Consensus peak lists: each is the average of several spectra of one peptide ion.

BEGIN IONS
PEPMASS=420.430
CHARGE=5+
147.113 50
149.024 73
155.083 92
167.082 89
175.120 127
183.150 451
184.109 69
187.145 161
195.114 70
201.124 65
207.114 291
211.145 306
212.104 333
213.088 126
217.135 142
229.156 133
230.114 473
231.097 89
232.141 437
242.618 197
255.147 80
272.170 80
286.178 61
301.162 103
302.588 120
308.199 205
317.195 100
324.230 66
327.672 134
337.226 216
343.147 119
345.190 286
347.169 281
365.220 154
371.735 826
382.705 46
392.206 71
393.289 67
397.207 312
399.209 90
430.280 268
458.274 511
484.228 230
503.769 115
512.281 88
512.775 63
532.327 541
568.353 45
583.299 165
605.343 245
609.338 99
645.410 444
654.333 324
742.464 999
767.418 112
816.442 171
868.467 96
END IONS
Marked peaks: y1+ 175.120 | y2+ 232.141 | y3+ 347.169 | y4+ 484.228 | y4++ 242.618 | y5+ 583.299 | y6+ 654.333 | y6++ 327.672 | y7+ 767.418 | y8+ 868.467 | b3+ 345.190 | b4+ 458.274 | b5+ 605.343 | b7+ 816.442 | a3+ 317.195 | a4+ 430.280 | internal TIA 286.178 | internal PNM 343.147
Matches:
1. RSTIFPNMIGLTIAVHN[Deamidated]GR: 0.99
Elemental formula: C92H152N28O26S
Monoisotopic mass: 2097.1153 Da
Bonds covered: 12 of 18
Species: Escherichia coli

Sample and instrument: Species: Escherichia coli. Fragmentation technique: HCD.